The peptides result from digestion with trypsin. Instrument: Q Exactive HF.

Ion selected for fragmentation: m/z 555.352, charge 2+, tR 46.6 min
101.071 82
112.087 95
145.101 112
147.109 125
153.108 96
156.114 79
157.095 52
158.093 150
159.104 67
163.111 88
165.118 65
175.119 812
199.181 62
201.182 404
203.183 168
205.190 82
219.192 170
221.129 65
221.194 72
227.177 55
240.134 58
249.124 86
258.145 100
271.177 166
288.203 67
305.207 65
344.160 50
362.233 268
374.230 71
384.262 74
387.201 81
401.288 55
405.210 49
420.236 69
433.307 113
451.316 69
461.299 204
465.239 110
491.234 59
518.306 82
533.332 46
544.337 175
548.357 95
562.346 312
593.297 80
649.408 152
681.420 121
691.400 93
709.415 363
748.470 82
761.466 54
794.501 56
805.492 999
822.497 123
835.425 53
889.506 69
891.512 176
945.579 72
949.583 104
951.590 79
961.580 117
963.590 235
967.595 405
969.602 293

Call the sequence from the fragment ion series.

Since the precursor at m/z 555.352 has charge 2+, its neutral mass is 1108.689 Da.

With water plus a proton (19.018) as the starting point, the y ladder from the C-terminus reads:
y1 175.119: +156.101 = R
y2 288.203: +113.084 = L/I
y3 401.288: +113.085 = L/I
y4 548.357: +147.069 = F
y5 649.408: +101.051 = T
y6 748.470: +99.062 = V
From the final y ion to the full peptide (MH+): 361.23 = G with the terminal +304.21

Reading the b ions from the N-terminus, with a proton (1.007) as the start:
b1 362.233: +361.226 = G with the terminal +304.21
b2 461.299: +99.066 = V
b3 562.346: +101.047 = T
b4 709.415: +147.069 = F
b5 822.497: +113.082 = L/I
MH+ less water exceeds the last b ion by 269.19, corresponding to a gap, perhaps L/I + R

The peptide [+304.2054]-GVTFLLR is the match, with a theoretical mass of 1108.691 Da. Telling L from I takes more than these masses.

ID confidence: 99%
Peak annotations:
m/z 112.087: imm. R-NH3
m/z 158.093: y1-NH3+
m/z 175.119: y1+
m/z 271.177: y2-NH3+
m/z 288.203: y2+
m/z 362.233: b1+
m/z 384.262: y3-NH3+
m/z 401.288: y3+
m/z 433.307: a2+
m/z 461.299: b2+
m/z 544.337: b3-H2O+
m/z 548.357: y4+
m/z 562.346: b3+
m/z 649.408: y5+
m/z 681.420: a4+
m/z 691.400: b4-H2O+
m/z 709.415: b4+
m/z 748.470: y6+
m/z 794.501: a5+
m/z 822.497: b5+